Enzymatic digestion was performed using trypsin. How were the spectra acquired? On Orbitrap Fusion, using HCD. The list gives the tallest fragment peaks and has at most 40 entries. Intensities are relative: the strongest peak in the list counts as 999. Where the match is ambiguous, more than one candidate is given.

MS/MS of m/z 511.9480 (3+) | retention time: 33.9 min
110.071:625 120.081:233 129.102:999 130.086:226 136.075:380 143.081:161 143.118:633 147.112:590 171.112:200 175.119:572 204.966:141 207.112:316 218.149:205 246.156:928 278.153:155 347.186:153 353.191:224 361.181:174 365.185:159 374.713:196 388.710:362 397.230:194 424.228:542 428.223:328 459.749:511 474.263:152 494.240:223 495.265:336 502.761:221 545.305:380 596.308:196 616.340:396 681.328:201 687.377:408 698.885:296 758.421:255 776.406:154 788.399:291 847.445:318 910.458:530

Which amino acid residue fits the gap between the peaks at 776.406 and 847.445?
gap=71.039; residue=alanine (A); residue mass=71.037

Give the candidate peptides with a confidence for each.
{"HLRPNSAAAAAIDAR": 0.99}

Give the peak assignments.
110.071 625 imm. H
120.081 233 ?
129.102 999 ?
130.086 226 ?
136.075 380 ?
143.081 161 internal AA
143.118 633 ?
147.112 590 ?
171.112 200 ?
175.119 572 y1
204.966 141 ?
207.112 316 ?
218.149 205 ?
246.156 928 y2
278.153 155 ?
347.186 153 ?
353.191 224 b6^2
361.181 174 y3
365.185 159 ?
374.713 196 ?
388.710 362 b7^2
397.230 194 ?
424.228 542 b8^2
428.223 328 ?
459.749 511 b9^2
474.263 152 y4
494.240 223 ?
495.265 336 b10^2
502.761 221 ?
545.305 380 y5
596.308 196 ?
616.340 396 y6
681.328 201 ?
687.377 408 y7
698.885 296 y14^2
758.421 255 y8
776.406 154 b7
788.399 291 ?
847.445 318 b8
910.458 530 ?